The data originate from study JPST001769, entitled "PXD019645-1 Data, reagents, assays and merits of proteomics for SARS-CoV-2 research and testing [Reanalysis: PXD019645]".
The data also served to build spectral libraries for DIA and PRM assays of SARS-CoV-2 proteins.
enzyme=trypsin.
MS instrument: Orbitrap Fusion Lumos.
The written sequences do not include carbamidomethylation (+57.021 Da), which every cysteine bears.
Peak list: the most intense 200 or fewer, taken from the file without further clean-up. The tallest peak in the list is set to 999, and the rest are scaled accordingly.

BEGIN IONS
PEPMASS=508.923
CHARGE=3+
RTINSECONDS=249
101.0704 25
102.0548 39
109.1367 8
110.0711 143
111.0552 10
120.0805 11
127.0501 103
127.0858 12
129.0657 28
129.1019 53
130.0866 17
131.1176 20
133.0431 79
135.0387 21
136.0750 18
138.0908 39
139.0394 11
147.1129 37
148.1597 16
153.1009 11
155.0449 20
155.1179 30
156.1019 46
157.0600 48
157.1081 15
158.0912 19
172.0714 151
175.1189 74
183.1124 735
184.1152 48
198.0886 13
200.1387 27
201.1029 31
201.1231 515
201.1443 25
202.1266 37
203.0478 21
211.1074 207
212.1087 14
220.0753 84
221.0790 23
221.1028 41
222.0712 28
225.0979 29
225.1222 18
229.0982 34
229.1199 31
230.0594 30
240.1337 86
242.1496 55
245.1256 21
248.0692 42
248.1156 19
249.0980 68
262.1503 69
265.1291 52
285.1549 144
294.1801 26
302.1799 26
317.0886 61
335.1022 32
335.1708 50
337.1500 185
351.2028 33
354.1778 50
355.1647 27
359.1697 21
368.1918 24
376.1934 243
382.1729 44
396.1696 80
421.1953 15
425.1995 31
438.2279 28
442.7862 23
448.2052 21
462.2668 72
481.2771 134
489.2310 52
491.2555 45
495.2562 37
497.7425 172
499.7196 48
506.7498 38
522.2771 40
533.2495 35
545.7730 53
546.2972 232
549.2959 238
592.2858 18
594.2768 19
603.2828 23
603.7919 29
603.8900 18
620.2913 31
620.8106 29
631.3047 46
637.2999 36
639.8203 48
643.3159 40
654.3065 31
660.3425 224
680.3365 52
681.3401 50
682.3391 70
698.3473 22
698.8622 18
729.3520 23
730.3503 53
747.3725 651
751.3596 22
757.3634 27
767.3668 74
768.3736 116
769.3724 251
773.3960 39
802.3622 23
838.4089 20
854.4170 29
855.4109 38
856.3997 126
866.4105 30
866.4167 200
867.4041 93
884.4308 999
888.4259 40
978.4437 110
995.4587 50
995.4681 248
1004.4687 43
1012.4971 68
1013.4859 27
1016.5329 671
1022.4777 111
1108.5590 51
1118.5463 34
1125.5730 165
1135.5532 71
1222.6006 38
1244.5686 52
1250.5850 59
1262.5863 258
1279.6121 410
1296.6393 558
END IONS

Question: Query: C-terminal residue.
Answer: That is arginine (R).

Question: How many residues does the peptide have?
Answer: It has 14 residues.

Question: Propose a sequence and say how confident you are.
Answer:
1. EVGNLQHSNGLNSR (prob. 0.99)

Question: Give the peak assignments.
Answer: 884.4308 -> y_8, 747.3725 -> y_7, 1296.6393 -> y_12, 201.1231 -> a_2, 1279.6121 -> y_12-NH3, 995.4681 -> y_9-NH3, 376.1934 -> y_3, 546.2972 -> y_5, 660.3425 -> y_6, 211.1074 -> b_2-H2O, 866.4167 -> y_8-H2O, 497.7425 -> y_9-H2O++, 1125.5730 -> y_10, 172.0714 -> internal GN, 285.1549 -> internal GNL, 110.0711 -> Imm-H, 867.4041 -> y_8-NH3, 175.1189 -> y_1, 262.1503 -> y_2, 1012.4971 -> y_9, 242.1496 -> internal LQ, 730.3503 -> y_7-NH3, 1108.5590 -> y_10-NH3, 639.8203 -> y_12-H2O++, 382.1729 -> b_4-H2O, 643.3159 -> y_6-NH3, 102.0548 -> a_1, 1222.6006 -> y_11-NH3, 506.7498 -> y_9++, 202.1266 -> a_2 iso1, 495.2562 -> b_5-H2O, 229.1199 -> b_2, 225.0979 -> internal HS, 101.0704 -> Imm-Q, 245.1256 -> y_2-NH3, 359.1697 -> y_3-NH3, 158.0912 -> y_1-NH3, 157.1081 -> y_1-H2O, 212.1087 -> b_2-H2O iso1
Likely interfering peptide: CSSMSSLSR (2+, m/z 507.72): 248.0692 -> b_2, 335.1022 -> b_3, 462.2668 -> y_4, 549.2959 -> y_5, 680.3365 -> y_6, 767.3668 -> y_7